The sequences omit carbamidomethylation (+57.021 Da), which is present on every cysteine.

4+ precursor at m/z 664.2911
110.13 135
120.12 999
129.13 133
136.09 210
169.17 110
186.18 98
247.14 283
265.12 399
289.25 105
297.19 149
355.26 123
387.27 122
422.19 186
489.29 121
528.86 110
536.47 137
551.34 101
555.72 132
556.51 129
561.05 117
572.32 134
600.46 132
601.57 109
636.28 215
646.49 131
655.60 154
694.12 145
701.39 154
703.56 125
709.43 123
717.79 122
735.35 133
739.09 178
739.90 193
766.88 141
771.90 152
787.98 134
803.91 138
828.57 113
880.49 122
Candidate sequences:
1) EYFANYFLHM[Oxidation]SDVTFHM[Oxidation]AENR (fairly high)
PTMs: oxidation on M10 and oxidation on M17
Elemental formula: C119H164N30O36S2
Matched intensity: 47%
Cleavages seen: 7 of 20
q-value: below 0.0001
Measured neutral mass: 2653.135 Da
Residues the ladder does not order: E1-L8, M10-D12, V13-F15, A18-E19, N20-R21
Annotated peaks:
  289.25 y2
  489.29 y4
  636.28 y5
  387.27 y6²⁺
  561.05 y9²⁺
  735.35 y12²⁺
  803.91 y13²⁺
  536.47 y13³⁺
  422.19 b3-H2O
  701.39 b11-H2O²⁺
  265.12 a2
  110.13 immonium H
  120.12 immonium F
  136.09 immonium Y

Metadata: The material is from Salmonella phage SPN3US. Recorded for this sample: material: cells; medium: M9CA medium with glucose. Digest: trypsin. Acquisition was done on Orbitrap Fusion Lumos. The fragment scans are low resolution (about ±0.5 m/z).